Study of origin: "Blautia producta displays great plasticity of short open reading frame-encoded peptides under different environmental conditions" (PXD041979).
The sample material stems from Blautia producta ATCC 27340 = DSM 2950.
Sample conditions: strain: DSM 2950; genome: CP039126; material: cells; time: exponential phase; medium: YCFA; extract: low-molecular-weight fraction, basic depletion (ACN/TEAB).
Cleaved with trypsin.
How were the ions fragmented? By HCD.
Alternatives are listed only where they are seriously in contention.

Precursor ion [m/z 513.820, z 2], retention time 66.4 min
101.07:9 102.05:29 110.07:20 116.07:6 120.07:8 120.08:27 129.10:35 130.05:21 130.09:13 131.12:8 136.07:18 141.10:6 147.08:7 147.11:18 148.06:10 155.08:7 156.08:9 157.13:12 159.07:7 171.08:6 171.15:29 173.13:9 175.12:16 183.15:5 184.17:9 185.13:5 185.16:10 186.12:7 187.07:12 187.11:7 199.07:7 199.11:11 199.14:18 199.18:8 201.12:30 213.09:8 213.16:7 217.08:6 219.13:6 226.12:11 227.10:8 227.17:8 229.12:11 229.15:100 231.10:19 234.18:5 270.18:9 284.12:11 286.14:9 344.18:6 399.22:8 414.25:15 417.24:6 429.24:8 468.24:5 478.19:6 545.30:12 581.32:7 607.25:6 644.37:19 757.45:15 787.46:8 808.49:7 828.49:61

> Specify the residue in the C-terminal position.
R = arginine.

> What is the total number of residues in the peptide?
Residues: 9.

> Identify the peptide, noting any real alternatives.
VVALVQELR (99%)

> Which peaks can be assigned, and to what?
101.07 Imm-Q, 102.05 Imm-E, 171.15 a2, 175.12 y1, 199.14 b2, 270.18 b3, 417.24 y3, 545.30 y4, 644.37 y5, 757.45 y6, 828.49 y7

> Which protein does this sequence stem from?
NAD(P)H-dependent oxidoreductase subunit E (GXM18_28695, A0ABX6JFY4), residues 147 to 155.

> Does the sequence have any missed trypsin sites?
Zero missed sites.

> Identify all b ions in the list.
b2 and b3.

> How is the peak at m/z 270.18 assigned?
m/z 270.18, ion b3, the first 3 residues (VVA), charge 1+.